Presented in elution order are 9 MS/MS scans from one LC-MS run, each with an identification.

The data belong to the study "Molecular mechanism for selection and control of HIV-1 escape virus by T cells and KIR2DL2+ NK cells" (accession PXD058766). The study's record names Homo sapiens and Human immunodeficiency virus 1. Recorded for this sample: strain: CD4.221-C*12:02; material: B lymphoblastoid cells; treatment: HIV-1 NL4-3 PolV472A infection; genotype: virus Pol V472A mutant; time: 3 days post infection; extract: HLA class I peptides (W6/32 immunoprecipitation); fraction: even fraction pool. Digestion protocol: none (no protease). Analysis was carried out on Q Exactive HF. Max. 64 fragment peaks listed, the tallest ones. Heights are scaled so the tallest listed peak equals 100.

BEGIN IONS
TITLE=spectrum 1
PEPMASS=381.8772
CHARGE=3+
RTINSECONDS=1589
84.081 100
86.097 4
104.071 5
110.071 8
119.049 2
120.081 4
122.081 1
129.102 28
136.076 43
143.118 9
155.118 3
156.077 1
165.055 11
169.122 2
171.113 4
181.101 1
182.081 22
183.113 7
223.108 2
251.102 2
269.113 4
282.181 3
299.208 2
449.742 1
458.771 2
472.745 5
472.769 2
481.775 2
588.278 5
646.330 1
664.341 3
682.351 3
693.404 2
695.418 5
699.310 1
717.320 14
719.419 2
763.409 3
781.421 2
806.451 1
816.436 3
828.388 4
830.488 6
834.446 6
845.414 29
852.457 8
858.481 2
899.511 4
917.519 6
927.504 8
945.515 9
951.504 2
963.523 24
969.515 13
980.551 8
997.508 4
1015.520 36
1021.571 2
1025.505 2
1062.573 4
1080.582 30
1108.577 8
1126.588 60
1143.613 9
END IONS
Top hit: KAVKERYSY
Match confidence: 0.99
Mass error: +1.2 ppm | Backbone bonds with an ion: 7 of 8 | Protein match: Actin-related protein 3 (ACTR3, P61158) | Position in protein: 225-233 | Neutral mass: 1142.610 Da
Annotated peaks:
182.081  y1
269.113  y2
588.278  y4
717.320  y5
845.414  y6
472.745  y7++
1015.520  y8
299.208  b3
481.775  b8++
251.102  y2-H2O
699.310  y5-H2O
828.388  y6-NH3
997.508  y8-H2O
183.113  b2-NH3
282.181  b3-NH3
695.418  b6-NH3
858.481  b7-NH3
945.515  b8-NH3
472.769  b8-H2O++
1143.613  p
84.081  imm K-NH3
136.076  imm Y

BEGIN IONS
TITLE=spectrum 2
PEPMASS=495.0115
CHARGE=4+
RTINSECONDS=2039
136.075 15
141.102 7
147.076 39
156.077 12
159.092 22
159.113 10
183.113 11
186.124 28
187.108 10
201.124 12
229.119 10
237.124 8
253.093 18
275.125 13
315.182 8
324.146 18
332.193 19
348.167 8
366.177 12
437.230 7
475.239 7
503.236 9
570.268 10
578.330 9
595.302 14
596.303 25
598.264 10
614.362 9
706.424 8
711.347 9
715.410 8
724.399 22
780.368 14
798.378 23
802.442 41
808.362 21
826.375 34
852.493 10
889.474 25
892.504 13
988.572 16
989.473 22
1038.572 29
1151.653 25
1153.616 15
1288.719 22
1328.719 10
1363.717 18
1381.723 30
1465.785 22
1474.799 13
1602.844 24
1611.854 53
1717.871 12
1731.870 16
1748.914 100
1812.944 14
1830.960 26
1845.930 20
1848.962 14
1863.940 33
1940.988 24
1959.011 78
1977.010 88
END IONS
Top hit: LDHHWHLWKKTYGKQ
Match confidence: 0.99
Mass error: -0.0 ppm | Backbone bonds with an ion: 12 of 14 | Protein match: Cathepsin S (CTSS, P25774) | Position in protein: 24-38 | Neutral mass: 1976.017 Da
Annotated peaks:
147.076  y1
332.193  y3
596.303  y5
724.399  y6
852.493  y7
1038.572  y8
1151.653  y9
1288.719  y10
1474.799  y11
1611.854  y12
1748.914  y13
1863.940  y14
229.119  b2
366.177  b3
503.236  b4
826.375  b6
1381.723  b10
1830.960  b14
1845.930  y14-H2O
348.167  b3-H2O
808.362  b6-H2O
1363.717  b10-H2O
1812.944  b14-H2O
201.124  a2
475.239  a4
798.378  a6
186.124  int(GK)
253.093  int(DH)
275.125  int(HH)
315.182  int(WK)
324.146  int(HW)
437.230  int(WHL)
598.264  int(HHWH)
136.075  imm Y
159.092  imm W

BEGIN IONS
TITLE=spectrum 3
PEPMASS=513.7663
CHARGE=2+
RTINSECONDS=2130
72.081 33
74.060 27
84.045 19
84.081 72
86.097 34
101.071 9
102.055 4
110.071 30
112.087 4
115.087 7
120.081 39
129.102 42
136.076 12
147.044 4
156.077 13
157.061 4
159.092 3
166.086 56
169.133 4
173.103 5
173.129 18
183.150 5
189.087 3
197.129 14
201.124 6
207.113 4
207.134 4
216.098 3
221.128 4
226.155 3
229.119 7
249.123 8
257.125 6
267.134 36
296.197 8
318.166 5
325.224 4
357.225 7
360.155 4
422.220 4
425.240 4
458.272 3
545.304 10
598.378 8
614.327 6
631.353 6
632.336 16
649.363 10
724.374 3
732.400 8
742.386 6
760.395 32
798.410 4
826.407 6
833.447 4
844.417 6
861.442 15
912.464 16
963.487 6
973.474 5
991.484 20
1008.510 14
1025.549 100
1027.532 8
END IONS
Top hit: SIRTSSQTF
Match confidence: 0.99
Mass error: +3.8 ppm | Backbone bonds with an ion: 7 of 8 | Protein match: Peptide-N(4)-(N-acetyl-beta-glucosaminyl)asparagine amidase (NGLY1, Q96IV0) | Position in protein: 568-576 | Neutral mass: 1025.518 Da
Annotated peaks:
166.086  y1
267.134  y2
826.407  y7
201.124  b2
357.225  b3
458.272  b4
545.304  b5
632.336  b6
760.395  b7
861.442  b8
249.123  y2-H2O
221.128  b4-NH3++
614.327  b6-H2O
742.386  b7-H2O
844.417  b8-NH3
422.220  b8-H2O++
173.129  a2
732.400  a7
833.447  a8
74.060  imm T
84.045  imm Q-NH3
86.097  imm L/I
101.071  imm Q
112.087  imm R-NH3
120.081  imm F

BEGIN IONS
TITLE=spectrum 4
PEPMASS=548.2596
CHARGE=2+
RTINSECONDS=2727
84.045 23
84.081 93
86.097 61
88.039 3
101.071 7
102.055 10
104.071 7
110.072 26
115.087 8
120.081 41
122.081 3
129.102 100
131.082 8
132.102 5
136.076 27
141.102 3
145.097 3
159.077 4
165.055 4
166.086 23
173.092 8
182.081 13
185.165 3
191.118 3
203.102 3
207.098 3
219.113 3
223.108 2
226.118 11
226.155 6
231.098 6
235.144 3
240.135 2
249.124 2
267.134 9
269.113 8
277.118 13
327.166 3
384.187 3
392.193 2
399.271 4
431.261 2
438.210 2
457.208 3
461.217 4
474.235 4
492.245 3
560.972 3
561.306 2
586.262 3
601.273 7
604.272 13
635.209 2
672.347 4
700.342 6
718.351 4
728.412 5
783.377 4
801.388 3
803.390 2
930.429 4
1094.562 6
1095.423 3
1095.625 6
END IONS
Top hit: TAQHYVTEF
Match confidence: 0.99
Mass error: +1.3 ppm | Backbone bonds with an ion: 6 of 8 | Protein match: Alpha-protein kinase 1 (ALPK1, Q96QP1) | Position in protein: 1087-1095 | Neutral mass: 1094.505 Da
Annotated peaks:
166.086  y1
173.092  b2
438.210  b4
601.273  b5
700.342  b6
801.388  b7
930.429  b8
277.118  y2-H2O
783.377  b7-H2O
392.193  b7-H2O++
457.208  b8-NH3++
145.097  a2
672.347  a6
84.045  imm E-H2O
101.071  imm Q
102.055  imm E
110.072  imm H
120.081  imm F
136.076  imm Y

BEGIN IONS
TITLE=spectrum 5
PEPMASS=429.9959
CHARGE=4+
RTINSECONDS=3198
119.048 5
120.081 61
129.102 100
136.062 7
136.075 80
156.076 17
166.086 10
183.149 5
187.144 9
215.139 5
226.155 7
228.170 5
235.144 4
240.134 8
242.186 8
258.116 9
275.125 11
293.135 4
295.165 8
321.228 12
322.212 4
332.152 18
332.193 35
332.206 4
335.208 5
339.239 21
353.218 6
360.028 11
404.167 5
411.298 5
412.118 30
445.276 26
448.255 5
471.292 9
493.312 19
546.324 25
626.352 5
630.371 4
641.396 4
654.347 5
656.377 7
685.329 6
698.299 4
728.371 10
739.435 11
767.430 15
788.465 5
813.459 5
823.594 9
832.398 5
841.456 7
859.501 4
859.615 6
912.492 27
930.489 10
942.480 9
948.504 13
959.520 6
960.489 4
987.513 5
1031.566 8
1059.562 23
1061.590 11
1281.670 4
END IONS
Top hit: KPIPGYIVRNFHYL
Match confidence: 0.99
Mass error: +1.9 ppm | Backbone bonds with an ion: 7 of 13 | Protein match: C-C motif chemokine 19 (CCL19, Q99731) | Position in protein: 36-49 | Neutral mass: 1715.954 Da
Annotated peaks:
295.165  y2
948.504  y7
1061.590  y8
1281.670  y10
226.155  b2
339.239  b3
493.312  b5
656.377  b6
321.228  b3-H2O
322.212  b3-NH3
120.081  imm F
136.075  imm Y

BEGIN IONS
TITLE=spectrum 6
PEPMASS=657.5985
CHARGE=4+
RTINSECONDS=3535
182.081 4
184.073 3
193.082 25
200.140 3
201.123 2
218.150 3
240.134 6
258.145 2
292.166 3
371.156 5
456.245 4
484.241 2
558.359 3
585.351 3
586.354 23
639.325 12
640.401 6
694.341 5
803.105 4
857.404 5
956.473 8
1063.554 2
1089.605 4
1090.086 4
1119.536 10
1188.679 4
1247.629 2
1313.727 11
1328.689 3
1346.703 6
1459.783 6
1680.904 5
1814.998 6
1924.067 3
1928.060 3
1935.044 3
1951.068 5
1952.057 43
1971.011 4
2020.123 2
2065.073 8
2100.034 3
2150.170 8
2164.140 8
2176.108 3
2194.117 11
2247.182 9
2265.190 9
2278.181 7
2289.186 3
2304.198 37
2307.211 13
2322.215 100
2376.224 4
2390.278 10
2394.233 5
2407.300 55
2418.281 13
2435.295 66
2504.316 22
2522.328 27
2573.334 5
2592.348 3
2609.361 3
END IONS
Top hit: KESYSVYVYKVLKQVHPDTGISS
Match confidence: 0.99
Mass error: +0.2 ppm | Backbone bonds with an ion: 15 of 22 | Neutral mass: 2626.365 Da
Annotated peaks:
193.082  y2
258.145  b2
694.341  b6
857.404  b7
956.473  b8
1119.536  b9
1247.629  b10
1346.703  b11
1459.783  b12
1814.998  b15
1952.057  b16
2164.140  b18
2265.190  b19
2322.215  b20
2435.295  b21
2522.328  b22
240.134  b2-H2O
1328.689  b11-H2O
1935.044  b16-NH3
2247.182  b19-H2O
2304.198  b20-H2O
2418.281  b21-NH3
2504.316  b22-H2O
1924.067  a16
2407.300  a21
201.123  int(IS)
292.166  int(YK)
371.156  int(PDTG)
484.241  int(PDTGI)

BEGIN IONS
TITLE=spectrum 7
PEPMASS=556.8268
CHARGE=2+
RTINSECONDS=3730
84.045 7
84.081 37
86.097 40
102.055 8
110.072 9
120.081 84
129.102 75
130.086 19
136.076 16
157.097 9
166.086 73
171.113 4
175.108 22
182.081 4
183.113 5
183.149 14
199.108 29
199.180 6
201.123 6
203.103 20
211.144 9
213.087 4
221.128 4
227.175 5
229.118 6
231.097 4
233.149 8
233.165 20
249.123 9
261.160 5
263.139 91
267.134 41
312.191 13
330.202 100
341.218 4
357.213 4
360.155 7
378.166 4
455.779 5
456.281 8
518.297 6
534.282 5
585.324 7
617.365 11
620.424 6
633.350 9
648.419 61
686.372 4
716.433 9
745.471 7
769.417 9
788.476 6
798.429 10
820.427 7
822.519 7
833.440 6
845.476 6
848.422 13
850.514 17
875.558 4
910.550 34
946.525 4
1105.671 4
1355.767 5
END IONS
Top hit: TTPARPLLPF
Match confidence: 0.90
Mass error: +0.1 ppm | Backbone bonds with an ion: 3 of 9 | Protein match: ADP-ribosylation factor-binding protein GGA3 (GGA3, Q9NZ52) | Position in protein: 544-553 | Neutral mass: 1111.639 Da
Annotated peaks:
166.086  y1
263.139  y2
910.550  y8
455.779  y8++
203.103  b2
850.514  b8
175.108  a2
822.519  a8
648.419  int(PARPLL)
86.097  imm L/I
120.081  imm F

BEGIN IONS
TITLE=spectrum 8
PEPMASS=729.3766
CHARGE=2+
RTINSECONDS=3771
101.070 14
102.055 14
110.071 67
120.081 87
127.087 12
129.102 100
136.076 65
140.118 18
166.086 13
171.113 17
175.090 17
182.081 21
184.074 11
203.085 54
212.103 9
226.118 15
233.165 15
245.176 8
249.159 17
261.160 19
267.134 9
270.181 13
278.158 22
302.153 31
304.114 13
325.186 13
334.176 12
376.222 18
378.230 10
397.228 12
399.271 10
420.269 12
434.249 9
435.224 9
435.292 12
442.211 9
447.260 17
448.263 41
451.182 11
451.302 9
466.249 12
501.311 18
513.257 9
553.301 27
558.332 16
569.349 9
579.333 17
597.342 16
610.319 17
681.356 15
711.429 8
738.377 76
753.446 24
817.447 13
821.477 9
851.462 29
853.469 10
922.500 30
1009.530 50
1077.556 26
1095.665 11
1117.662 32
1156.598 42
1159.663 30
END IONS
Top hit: AMVFSALGAAYGTAK
Match confidence: 0.98
Mass error: +0.1 ppm | Backbone bonds with an ion: 9 of 14 | Protein match: V-type proton ATPase 16 kDa proteolipid subunit c (ATP6V0C, P27449) | Position in protein: 22-36 | Neutral mass: 1456.739 Da
Annotated peaks:
376.222  y4
610.319  y6
681.356  y7
738.377  y8
851.462  y9
922.500  y10
1009.530  y11
1156.598  y12
203.085  b2
302.153  b3
129.102  y1-H2O
175.090  a2
334.176  int(VFS)
120.081  imm F
136.076  imm Y

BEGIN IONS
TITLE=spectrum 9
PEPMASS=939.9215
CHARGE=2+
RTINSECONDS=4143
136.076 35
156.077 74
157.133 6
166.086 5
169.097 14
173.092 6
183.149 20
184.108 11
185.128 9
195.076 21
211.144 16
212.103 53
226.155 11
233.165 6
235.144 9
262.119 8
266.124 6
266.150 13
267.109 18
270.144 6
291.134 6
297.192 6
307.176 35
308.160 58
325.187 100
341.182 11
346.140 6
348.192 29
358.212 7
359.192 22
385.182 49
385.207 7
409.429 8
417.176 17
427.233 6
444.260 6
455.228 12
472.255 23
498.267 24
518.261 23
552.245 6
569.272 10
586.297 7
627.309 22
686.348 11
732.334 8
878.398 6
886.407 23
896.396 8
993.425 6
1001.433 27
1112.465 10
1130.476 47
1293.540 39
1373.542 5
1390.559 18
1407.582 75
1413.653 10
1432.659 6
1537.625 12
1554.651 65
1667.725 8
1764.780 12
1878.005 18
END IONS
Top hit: NPLFNYEDMQEITQH
Match confidence: 0.99
Mass error: +1.6 ppm | Backbone bonds with an ion: 12 of 14 | Protein match: Protein NDRG1 (NDRG1, Q92597) | Position in protein: 74-88 | Neutral mass: 1877.828 Da
Annotated peaks:
156.077  y1
385.182  y3
498.267  y4
627.309  y5
886.407  y7
1001.433  y8
1130.476  y9
1293.540  y10
1407.582  y11
1554.651  y12
1667.725  y13
1764.780  y14
212.103  b2
325.187  b3
472.255  b4
586.297  b5
878.398  b7
993.425  b8
266.124  y2-H2O
267.109  y2-NH3
1112.465  y9-H2O
1390.559  y11-NH3
1537.625  y12-NH3
195.076  b2-NH3
307.176  b3-H2O
308.160  b3-NH3
455.228  b4-NH3
569.272  b5-NH3
732.334  b6-NH3
184.108  a2
297.192  a3
444.260  a4
183.149  int(PL-CO)
211.144  int(PL)
262.119  int(FN)
358.212  int(PLF)
136.076  imm Y